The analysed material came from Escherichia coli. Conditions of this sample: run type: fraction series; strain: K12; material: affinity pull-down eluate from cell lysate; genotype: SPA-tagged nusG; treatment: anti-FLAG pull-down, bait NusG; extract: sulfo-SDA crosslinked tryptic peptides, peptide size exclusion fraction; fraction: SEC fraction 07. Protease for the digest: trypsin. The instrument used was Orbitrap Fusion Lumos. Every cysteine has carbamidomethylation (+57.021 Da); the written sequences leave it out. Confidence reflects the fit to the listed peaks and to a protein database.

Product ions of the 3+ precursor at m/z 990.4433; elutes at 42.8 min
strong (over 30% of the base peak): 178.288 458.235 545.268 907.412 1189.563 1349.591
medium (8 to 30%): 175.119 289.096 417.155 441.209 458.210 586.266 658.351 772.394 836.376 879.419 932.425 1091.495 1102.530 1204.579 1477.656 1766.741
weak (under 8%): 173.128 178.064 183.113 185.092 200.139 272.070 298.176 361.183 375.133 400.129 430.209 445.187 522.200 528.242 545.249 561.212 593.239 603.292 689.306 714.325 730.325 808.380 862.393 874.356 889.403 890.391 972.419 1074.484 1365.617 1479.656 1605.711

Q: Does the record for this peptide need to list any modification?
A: Modifications to report: none.

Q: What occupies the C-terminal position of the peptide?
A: Arginine, symbol R.

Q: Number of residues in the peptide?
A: Residue count: 25.

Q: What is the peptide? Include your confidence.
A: KWDMQFAPSICQQCSIGCNISPGER (0.99)

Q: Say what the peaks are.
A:
175.12  y1
185.09  internal PS
289.10  internal CQ
298.18  internal PSI
361.18  y3
375.13  internal DMQ
417.16  internal CQQ
430.21  b3
441.21  y4-17
445.19  internal IGCN
458.21  internal PSIC
458.24  y4
522.20  internal DMQF
528.24  y5-17
545.27  y5
561.21  internal WDMQ
586.27  internal PSICQ
658.35  y6
689.31  b5
714.33  internal PSICQQ
730.33  y13-18^2
772.39  y7
808.38  a6
836.38  b6
879.42  a7
889.40  b7-18
890.39  b7-17
907.41  b7
932.43  y8
972.42  y9-17
1091.50  b9
1102.53  y10
1189.56  y11
1204.58  b10
1349.59  y12
1477.66  y13
1605.71  y14